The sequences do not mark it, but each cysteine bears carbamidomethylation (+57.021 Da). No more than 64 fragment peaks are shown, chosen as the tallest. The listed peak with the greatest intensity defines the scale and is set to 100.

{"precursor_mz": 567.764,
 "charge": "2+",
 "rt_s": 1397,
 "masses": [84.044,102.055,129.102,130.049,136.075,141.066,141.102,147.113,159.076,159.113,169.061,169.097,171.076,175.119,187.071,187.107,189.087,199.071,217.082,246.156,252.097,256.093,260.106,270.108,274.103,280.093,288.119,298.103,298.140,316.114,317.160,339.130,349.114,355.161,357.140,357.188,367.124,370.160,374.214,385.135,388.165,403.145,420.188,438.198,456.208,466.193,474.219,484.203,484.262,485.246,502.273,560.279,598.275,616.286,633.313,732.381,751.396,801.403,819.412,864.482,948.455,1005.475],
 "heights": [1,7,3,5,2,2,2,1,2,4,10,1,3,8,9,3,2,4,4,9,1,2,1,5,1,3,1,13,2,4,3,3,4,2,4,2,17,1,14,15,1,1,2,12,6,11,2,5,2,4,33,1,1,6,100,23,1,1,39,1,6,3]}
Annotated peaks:
175.119 y1 +R
246.156 y2 +A
374.214 y3 +Q
502.273 y4 +Q
633.313 y5 +M
317.160 y5^2
732.381 y6 +V
819.412 y7 +S
948.455 y8 +E
1005.475 y9 +G
187.071 b2 +EG
316.114 b3 +E
403.145 b4 +S
357.188 y3-NH3
484.262 y4-H2O
485.246 y4-NH3
616.286 y5-NH3
801.403 y7-H2O
169.061 b2-H2O
298.103 b3-H2O
385.135 b4-H2O
484.203 b5-H2O
102.055 a1
159.076 a2
288.119 a3
159.113 int(SV-CO)
169.097 int(SV-H2O)
187.107 int(SV)
189.087 int(ES-CO)
199.071 int(ES-H2O)
217.082 int(ES)
256.093 int(GES-H2O)
260.106 int(MQ)
274.103 int(GES)
388.165 int(MQQ)
84.044 Imm-E-H2O
Peptide call: EGESVMQQAR
How sure: secure
PTMs: none | Formula: C44H75N15O18S | Calculated monoisotopic mass: 1133.5135 Da | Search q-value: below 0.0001 | Protein match: ATP synthase subunit b (atpF, A0A2M8MAV3) | Species: Prevotella intermedia | Precursor neutral mass: 1133.513 Da | Residues the ladder does not order: none

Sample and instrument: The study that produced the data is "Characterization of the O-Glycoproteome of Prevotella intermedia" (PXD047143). This one is from Prevotella intermedia ATCC 25611 = DSM 20706. Conditions of this sample: strain: ATCC 25611. For digestion, trypsin was used. Instrument for these spectra: Orbitrap Fusion Lumos.